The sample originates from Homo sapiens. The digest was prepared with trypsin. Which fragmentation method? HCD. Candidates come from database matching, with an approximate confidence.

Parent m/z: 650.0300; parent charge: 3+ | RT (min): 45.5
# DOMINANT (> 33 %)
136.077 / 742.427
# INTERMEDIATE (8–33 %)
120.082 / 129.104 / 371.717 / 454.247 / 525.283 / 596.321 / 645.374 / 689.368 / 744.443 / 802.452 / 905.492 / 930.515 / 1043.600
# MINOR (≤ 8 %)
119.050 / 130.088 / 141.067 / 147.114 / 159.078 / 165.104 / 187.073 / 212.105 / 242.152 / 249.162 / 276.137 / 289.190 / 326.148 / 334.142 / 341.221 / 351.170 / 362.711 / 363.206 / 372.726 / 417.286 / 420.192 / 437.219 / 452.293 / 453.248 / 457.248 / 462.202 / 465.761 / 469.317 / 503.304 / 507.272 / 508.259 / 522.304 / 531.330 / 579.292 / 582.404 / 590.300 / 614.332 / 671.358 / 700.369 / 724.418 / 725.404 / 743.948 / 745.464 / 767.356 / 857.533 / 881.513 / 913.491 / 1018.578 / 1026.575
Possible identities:
1) ADFQKVLQLYPNNKAAK 0.99
Mods: none; Theoretical neutral mass: 1947.0578 Da; Precursor error: +5.3 ppm; Bonds covered: 14 of 16; Protein match: Peptidyl-prolyl cis-trans isomerase FKBP4 (FKBP4, Q02790); Protein positions: 374-390
Identified fragments: 120.08 immonium F | 129.10 y1-H2O | 130.09 y1-NH3 | 136.08 immonium Y | 147.11 y1 | 159.08 a2 | 187.07 b2 | 212.11 int(PN) | 242.15 int(LQ) | 276.14 int(FQ) | 289.19 y3 | 326.15 int(PNN) | 334.14 b3 | 341.22 int(VLQ) | 363.21 y7-NH3²⁺ | 371.72 y7²⁺ | 417.29 y4 | 453.25 y8²⁺ | 454.25 int(PNNK) | 457.25 b8-NH3²⁺ | 462.20 b4 | 465.76 b8²⁺ | 469.32 int(QKVL) | 503.30 int(FQKV) | 522.30 b9²⁺ | 525.28 int(PNNKA) | 531.33 y5 | 590.30 b5 | 596.32 int(PNNKAA) | 645.37 y6 | 671.36 b6-H2O | 689.37 b6 | 725.40 y7-NH3 | 742.43 y7 | 743.95 y13²⁺ | 802.45 b7 | 881.51 y15²⁺ | 905.49 y8 | 913.49 b8-NH3 | 930.52 b8 | 1018.58 y9 | 1026.58 b9-NH3 | 1043.60 b9